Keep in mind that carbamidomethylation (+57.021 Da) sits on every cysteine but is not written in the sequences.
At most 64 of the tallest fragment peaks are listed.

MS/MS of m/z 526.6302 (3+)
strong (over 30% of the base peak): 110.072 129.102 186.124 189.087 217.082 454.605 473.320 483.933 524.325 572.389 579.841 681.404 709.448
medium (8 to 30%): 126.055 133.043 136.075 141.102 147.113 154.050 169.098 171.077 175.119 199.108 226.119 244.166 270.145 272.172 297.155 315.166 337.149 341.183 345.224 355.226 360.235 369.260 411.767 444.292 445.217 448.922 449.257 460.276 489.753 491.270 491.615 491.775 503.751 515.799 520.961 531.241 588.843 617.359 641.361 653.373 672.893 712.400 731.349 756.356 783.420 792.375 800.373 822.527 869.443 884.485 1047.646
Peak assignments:
110.072  H immonium
129.102  y1-H2O
147.113  y1
186.124  int. GK
189.087  a2
217.082  b2
226.119  int. PQ
297.155  int. EGK-H2O
315.166  int. EGK
355.226  y6²⁺
360.235  y3
411.767  y7²⁺
454.605  y12³⁺
473.320  y4
503.751  b9²⁺
524.325  y9²⁺
531.241  b5
572.389  y5
579.841  y10-H2O²⁺
588.843  y10²⁺
672.893  y12-NH3²⁺
681.404  y12²⁺
709.448  y6
756.356  b7
822.527  y7
869.443  b8
1047.646  y9
ID: SEGKEPQLHVIGRK 99%
Modifications: none | Chemical formula: C68H116N22O21 | Theoretical neutral mass: 1576.8685 Da | Precursor mass error: +0.1 ppm | Matched intensity: 67% | Backbone bonds with an ion: 9 of 13 | Protein: ATP synthase gamma chain (atpG, Q0RDB3) | Organism: Frankia alni | Observed mass: 1576.869 Da | Residues the ladder does not order: S1-E2, G3-K4, P6-Q7, G12-R13

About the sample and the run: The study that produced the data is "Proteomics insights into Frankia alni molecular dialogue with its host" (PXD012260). The biological source of the sample is Frankia alni ACN14a. Conditions of this sample: strain: ACN14a. The sample was digested using trypsin. Data were collected on Q Exactive.